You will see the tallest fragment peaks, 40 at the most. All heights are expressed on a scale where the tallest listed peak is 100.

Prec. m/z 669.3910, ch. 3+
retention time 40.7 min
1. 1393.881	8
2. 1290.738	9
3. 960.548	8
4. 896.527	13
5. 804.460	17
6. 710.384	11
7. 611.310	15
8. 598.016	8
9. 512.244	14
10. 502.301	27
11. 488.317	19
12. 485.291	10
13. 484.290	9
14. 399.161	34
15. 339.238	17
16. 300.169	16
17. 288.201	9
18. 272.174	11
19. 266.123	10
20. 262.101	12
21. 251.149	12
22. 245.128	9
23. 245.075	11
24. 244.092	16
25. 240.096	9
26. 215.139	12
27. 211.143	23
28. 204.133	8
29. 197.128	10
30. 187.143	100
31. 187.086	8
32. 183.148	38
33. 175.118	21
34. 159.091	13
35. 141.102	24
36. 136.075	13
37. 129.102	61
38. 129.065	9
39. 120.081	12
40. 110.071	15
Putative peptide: TIPIKYPLKEIVVIHQD - 90%
Mods: none
Chemical formula: C95H156N22O25
Error: -5.0 ppm
Backbone bonds with an ion: 7 of 16
Fragment ions:
imm. H 110.071
imm. Y 136.075
int(IP-CO) 183.148
a2 187.143
b2-H2O 197.128
int(IP) 211.143
b2 215.139
y2-H2O 244.092
y2-NH3 245.075
int(IH) 251.149
y2 262.101
int(HQ) 266.123
int(PIK) 339.238
y3 399.161
int(PIKY) 502.301
y4 512.244
y15 3+ 598.016
y5 611.310
y6 710.384
y15 2+ 896.527
y11 1290.738

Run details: Organism: Homo sapiens. Fragmentation used: HCD.